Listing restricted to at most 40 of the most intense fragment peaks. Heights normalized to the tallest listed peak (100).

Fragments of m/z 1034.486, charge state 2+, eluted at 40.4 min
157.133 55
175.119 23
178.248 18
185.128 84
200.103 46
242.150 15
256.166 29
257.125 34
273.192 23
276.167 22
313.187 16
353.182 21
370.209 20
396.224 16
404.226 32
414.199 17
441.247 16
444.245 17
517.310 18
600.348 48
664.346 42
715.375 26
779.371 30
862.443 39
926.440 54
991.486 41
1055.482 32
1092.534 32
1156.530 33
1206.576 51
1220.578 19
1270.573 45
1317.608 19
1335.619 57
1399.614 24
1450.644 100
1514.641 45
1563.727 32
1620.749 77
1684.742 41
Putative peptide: ALAQGLDENTEFDM[+15.9949]LQTR (prob. 99%)
Modifications: oxidation on M14; Calculated monoisotopic mass: 2066.9579 Da; Share of listed intensity explained: 91%; Measured neutral mass: 2066.957 Da; Specificity: one end was not made by the enzyme
Peaks accounted for: 157.133 a2 | 175.119 y1 | 185.128 b2 | 200.103 int(AQ) | 242.150 int(LQ) | 256.166 b3 | 257.125 int(AQG) | 276.167 y2 | 313.187 int(LAQ) | 370.209 int(LAQG) | 404.226 y3 | 414.199 int(QGLD) | 441.247 b5 | 517.310 y4 | 600.348 y5-64 | 664.346 y5 | 715.375 y6-64 | 779.371 y6 | 862.443 y7-64 | 926.440 y7 | 991.486 y8-64 | 1055.482 y8 | 1092.534 y9-64 | 1156.530 y9 | 1206.576 y10-64 | 1270.573 y10 | 1335.619 y11-64 | 1399.614 y11 | 1450.644 y12-64 | 1514.641 y12 | 1563.727 y13-64 | 1620.749 y14-64 | 1684.742 y14

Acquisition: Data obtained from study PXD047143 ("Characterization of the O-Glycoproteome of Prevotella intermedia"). Sample source (organism): Prevotella intermedia ATCC 25611 = DSM 20706. Sample details: strain: ATCC 25611. The peptides result from digestion with trypsin. MS used: Orbitrap Fusion Lumos.